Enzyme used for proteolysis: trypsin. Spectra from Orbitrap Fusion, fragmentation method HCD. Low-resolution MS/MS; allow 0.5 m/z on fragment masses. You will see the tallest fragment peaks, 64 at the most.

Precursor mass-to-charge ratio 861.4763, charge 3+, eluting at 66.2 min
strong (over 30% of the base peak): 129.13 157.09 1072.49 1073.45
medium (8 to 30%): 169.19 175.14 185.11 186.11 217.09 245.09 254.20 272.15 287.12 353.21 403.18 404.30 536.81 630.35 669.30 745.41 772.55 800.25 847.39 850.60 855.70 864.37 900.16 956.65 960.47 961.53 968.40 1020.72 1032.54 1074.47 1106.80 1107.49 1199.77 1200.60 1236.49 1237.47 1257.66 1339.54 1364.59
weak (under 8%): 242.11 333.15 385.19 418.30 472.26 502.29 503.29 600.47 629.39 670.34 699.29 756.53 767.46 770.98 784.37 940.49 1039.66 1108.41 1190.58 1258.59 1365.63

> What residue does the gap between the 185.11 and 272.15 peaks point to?
The observed gap, 87.04, agrees with the residue mass of serine (S), 87.03.

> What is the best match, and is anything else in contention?
AISVGDKIVGVGQTGKPMVDVIGWR (0.99)

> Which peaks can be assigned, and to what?
y1 at 175.14; y3 at 418.30; y5 at 630.35; y6 at 745.41; y9 at 1072.49; y10 at 1200.60; y11 at 1257.66; y11++ at 629.39; y14++ at 772.55; y16++ at 850.60; y17++ at 900.16; y17+++ at 600.47; y18++ at 956.65; y19++ at 1020.72; y21++ at 1106.80; y23++ at 1199.77; y23+++ at 800.25; b2 at 185.11; b3 at 272.15; b8 at 784.37; b10 at 940.49; b11 at 1039.66; y23-H2O++ at 1190.58; b3-H2O at 254.20; b4-H2O at 353.21; b8-NH3 at 767.46; a2 or y1-H2O at 157.09; y9++ or b17+++ at 536.81; parent-H2O+++ at 855.70; y9 M+1 at 1073.45; y11 M+1 at 1258.59

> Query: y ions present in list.
y1, y3, y5, y6, y9, y10, y11, y14, y16, y17, y18, y19, y21 and y23.

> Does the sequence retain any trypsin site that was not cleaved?
missed=1; after K7.